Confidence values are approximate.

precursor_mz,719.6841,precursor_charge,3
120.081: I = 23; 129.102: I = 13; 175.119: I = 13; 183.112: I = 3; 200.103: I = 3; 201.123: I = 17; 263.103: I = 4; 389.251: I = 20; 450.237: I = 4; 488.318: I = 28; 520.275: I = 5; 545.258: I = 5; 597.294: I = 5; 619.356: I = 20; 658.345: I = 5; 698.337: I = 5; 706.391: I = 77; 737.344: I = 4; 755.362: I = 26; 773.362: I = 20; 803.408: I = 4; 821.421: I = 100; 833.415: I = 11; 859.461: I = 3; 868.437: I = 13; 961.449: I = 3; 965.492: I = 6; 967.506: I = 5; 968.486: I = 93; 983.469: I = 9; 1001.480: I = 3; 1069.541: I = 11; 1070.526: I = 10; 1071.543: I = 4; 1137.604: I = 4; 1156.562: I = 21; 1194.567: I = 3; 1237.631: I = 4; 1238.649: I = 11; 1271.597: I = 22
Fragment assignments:
  120.081 immonium F
  175.119 y1
  201.123 a2
  263.103 internal FD
  389.251 y3
  488.318 y4
  597.294 b5-H2O
  619.356 y5
  698.337 b6-H2O
  706.391 y6
  755.362 b7-H2O
  773.362 b7
  803.408 y7-H2O
  821.421 y7
  868.437 b8-H2O
  968.486 y8
  983.469 b9-H2O
  1001.480 b9
  1069.541 y9
  1156.562 y10
  1271.597 y11
Top hit: EVKEETGIDSTFDSMVTLR
Confidence: high
Mods: none
Explained intensity: 83%
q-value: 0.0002
Protein: Nudix hydrolase 8-like (LOC113492174, A0A7E5VAM1)
Location: 146-164
Organism: Trichoplusia ni
Order not shown by the fragments: E1-G7, T17-L18

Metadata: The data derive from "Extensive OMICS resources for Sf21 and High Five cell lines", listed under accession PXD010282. Organisms in this study: Spodoptera frugiperda and Trichoplusia ni. Recorded for this sample: strain: High Five; material: cells; extract: tryptic peptides, high pH reversed-phase prefractionated; method: MaxQuant Andromeda peak list, HCD FTMS. Digestion of the proteins employed trypsin. Fragments with a clear isotope pattern were recalculated as singly charged ions.